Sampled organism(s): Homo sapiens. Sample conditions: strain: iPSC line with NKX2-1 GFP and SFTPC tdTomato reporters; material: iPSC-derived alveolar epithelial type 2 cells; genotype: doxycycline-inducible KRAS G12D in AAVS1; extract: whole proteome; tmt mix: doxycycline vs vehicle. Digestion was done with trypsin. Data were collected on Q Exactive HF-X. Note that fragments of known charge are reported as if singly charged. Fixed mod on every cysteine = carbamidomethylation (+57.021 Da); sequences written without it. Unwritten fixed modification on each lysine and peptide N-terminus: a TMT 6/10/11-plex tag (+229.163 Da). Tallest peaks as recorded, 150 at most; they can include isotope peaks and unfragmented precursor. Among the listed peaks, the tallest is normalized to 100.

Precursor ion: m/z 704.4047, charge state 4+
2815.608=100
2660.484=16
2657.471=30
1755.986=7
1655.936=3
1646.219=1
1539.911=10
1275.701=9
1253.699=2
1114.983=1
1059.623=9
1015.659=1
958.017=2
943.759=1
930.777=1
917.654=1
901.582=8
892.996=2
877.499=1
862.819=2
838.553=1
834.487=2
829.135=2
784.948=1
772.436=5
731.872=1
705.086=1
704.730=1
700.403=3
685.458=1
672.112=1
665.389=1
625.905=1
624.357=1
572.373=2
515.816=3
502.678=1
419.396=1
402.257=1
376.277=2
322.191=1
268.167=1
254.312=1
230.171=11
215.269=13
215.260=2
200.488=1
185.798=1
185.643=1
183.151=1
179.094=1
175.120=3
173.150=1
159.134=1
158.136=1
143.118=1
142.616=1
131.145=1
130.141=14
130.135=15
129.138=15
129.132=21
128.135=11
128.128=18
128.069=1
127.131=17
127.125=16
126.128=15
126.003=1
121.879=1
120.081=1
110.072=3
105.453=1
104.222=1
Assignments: y1 = 175.120, y6 = 901.582, y7^2 = 515.816, y10^2 = 665.389, y12 = 1539.911, y14 = 1755.986, b2 = 402.257, b6 = 1059.623, b8 = 1275.701, b12 = 1655.936, b13^2 = 892.996, y3-17 = 572.373, y4-17 = 685.458, internal-PLG = 268.167, cleaved tag = 230.171, reporter = 126.128, reporter = 127.125, reporter = 127.131, reporter = 128.128, reporter = 128.135, reporter = 129.132, reporter = 129.138, reporter = 130.135, reporter = 130.141, reporter = 131.145
Interpretation: TAGQKDSEPLGIEEAQIGKR (fairly confident, 90%)
PTMs: only the fixed ones | Calculated mass: 2813.5856 Da | Precursor mass error: +1.5 ppm | Share of listed intensity explained: 49% | Bond coverage: 8 of 19 | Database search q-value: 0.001 | Source protein: DNA-directed RNA polymerase I subunit RPA1 (POLR1A, O95602) | Location: 234-253 | Organism: Homo sapiens